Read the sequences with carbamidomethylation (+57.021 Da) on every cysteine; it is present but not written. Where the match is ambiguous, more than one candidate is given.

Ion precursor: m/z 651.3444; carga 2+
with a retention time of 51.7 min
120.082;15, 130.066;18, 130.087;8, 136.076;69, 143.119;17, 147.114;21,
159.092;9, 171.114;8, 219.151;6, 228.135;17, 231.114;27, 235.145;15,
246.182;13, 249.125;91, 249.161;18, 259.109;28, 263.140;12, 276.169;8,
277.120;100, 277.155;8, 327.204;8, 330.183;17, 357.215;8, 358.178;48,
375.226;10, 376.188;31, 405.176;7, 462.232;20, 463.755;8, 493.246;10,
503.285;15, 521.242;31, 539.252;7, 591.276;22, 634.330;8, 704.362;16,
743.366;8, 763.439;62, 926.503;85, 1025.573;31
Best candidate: EFVYIFQEVK, probability 99%
Modifications: none | Protein: Plastin-3 (PLS3, P13797) | Protein's organism: Homo sapiens | Observed mass: 1300.674 Da | Order taken from the database: E1-F2, I5-F6
Matched peaks:
- 147.114: y1 +K
- 246.182: y2 +V
- 375.226: y3 +E
- 503.285: y4 +Q
- 763.439: y6 +IF
- 926.503: y7 +Y
- 463.755: y7²⁺
- 1025.573: y8 +V
- 277.120: b2 +EF
- 376.188: b3 +V
- 539.252: b4 +Y
- 130.087: y1-NH3
- 357.215: y3-H2O
- 259.109: b2-H2O
- 358.178: b3-H2O
- 521.242: b4-H2O
- 634.330: b5-H2O
- 249.125: a2
- 235.145: int. VY-CO
- 249.161: int. YI-CO
- 263.140: int. VY
- 277.155: int. YI
- 405.176: int. FQE
- 120.082: Imm-F
- 136.076: Imm-Y

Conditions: Sample origin: Homo sapiens. Fragmentation | HCD.